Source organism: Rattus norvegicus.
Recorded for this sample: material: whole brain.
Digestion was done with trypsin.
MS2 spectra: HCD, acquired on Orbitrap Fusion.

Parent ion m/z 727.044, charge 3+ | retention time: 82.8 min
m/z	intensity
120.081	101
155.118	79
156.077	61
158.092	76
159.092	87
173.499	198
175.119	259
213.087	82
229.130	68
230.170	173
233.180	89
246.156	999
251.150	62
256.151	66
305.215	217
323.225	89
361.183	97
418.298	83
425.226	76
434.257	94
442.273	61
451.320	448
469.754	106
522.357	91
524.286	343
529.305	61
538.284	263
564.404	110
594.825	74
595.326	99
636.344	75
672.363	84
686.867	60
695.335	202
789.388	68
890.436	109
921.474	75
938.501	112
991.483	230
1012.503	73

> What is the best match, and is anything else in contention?
[TMTpro]-RDTFNHLTTWLEDAR 99%

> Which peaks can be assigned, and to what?
175.12 y1 | 246.16 y2 | 361.18 y3 | 789.39 y6 | 890.44 y7 | 991.48 y8 | 938.50 b5 | 469.75 b5^2 | 538.28 b6^2 | 594.83 b7^2 | 158.09 y1-17 | 229.13 y2-17 | 921.47 b5-17 | 636.34 b8-18^2 | 686.87 b9-18^2 | 251.15 internal HL | 120.08 imm F | 159.09 imm W | 305.22 cleaved tag | 595.33 b7^2+i

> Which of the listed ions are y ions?
y1, y2, y3, y6, y7 and y8.

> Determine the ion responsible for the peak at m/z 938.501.
The m/z 938.501 peak is b5, meaning the first 5 residues (RDTFN), charge 1+.

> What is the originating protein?
Ras-related protein Rab-2A (Rab2a, P05712), residues 91 to 105 (not unique: other genes encoding it, 1).

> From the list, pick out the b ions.
b5, b6 and b7.